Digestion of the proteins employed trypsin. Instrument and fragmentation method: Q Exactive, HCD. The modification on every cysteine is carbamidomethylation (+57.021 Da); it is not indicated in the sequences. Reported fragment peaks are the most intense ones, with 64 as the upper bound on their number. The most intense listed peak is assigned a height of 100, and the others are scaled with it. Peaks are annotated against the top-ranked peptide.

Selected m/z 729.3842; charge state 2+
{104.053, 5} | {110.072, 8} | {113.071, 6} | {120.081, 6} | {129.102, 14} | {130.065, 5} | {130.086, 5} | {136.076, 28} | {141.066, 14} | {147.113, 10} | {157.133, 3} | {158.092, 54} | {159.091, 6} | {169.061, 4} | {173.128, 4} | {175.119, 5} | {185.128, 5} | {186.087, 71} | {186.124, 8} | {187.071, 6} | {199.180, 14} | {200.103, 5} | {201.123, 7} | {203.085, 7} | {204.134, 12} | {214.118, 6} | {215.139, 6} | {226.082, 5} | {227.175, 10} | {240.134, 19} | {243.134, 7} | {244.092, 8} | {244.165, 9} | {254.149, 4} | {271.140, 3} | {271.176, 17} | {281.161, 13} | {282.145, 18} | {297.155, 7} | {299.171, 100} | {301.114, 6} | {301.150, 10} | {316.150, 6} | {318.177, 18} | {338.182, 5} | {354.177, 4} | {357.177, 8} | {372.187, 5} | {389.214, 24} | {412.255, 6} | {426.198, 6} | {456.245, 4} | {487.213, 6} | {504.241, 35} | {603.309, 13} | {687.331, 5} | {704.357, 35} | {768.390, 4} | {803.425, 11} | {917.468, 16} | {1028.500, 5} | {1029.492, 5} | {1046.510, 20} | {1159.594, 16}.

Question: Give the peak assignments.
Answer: 147.113 y1 +K, 204.134 y2 +G, 318.177 y3 +N, 389.214 y4 +A, 504.241 y5 +D, 603.309 y6 +V, 704.357 y7 +T, 803.425 y8 +V, 917.468 y9 +N, 1046.510 y10 +E, 1159.594 y11 +L, 186.087 b2 +NA, 299.171 b3 +L, 412.255 b4 +L, 129.102 y1-H2O, 130.086 y1-NH3, 186.124 y2-H2O, 301.150 y3-NH3, 372.187 y4-NH3, 487.213 y5-NH3, 687.331 y7-NH3, 1028.500 y10-H2O, 1029.492 y10-NH3, 169.061 b2-NH3, 281.161 b3-H2O, 282.145 b3-NH3, 158.092 a2, 271.176 a3, 157.133 int AL-CO, 173.128 int VT-CO, 185.128 int AL, 187.071 int DA, 199.180 int LL-CO, 201.123 int VT, 214.118 int NV, 215.139 int LE-CO, 226.082 int EN-H2O, 227.175 int LL, 243.134 int LE, 244.092 int EN, 301.114 int DAN, 316.150 int TVD, 357.177 int LEN, 456.245 int LENV

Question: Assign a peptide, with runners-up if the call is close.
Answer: NALLENVTVDANGK (prob. 0.99)

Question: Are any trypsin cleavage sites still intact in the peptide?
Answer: It has none.

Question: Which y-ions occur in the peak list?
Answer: y1, y2, y3, y4, y5, y6, y7, y8, y9, y10 and y11.

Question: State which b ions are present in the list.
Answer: b2, b3 and b4.